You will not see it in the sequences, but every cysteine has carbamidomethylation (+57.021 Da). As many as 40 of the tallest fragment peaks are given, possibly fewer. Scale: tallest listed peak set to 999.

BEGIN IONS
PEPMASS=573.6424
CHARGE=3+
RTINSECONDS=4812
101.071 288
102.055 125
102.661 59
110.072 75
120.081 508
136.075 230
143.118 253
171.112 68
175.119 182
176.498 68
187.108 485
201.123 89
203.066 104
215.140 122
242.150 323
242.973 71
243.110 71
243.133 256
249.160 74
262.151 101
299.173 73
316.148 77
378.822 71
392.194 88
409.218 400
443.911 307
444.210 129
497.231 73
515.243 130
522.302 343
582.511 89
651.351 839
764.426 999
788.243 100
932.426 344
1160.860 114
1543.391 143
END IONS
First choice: SDIQAVQNVLEIFSR
Certainty: 0.99
Competing matches: none
Modifications: none | Molecular formula: C75H123N21O25 | Precursor error: +3.2 ppm | Matched intensity: 71% | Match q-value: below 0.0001 | Residues whose order the peaks leave open: S1-D2, V6-V9
What each peak is: 175.12: y1, 262.15: y2, 409.22: y3, 522.30: y4, 651.35: y5, 764.43: y6, 203.07: b2, 316.15: b3, 444.21: b4, 515.24: b5, 392.19: y3-NH3, 497.23: b5-H2O, 143.12: internal AV-CO, 171.11: internal AV, 215.14: internal LE-CO, 242.15: internal IQ, 243.11: internal QN, 243.13: internal LE, 299.17: internal QAV, 101.07: immonium Q, 102.06: immonium E, 120.08: immonium F

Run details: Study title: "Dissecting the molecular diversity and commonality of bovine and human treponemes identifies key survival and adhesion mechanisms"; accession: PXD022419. Experimental condition: material: cell pellet. Proteolytic enzyme: trypsin. Instrument for these spectra: Q Exactive.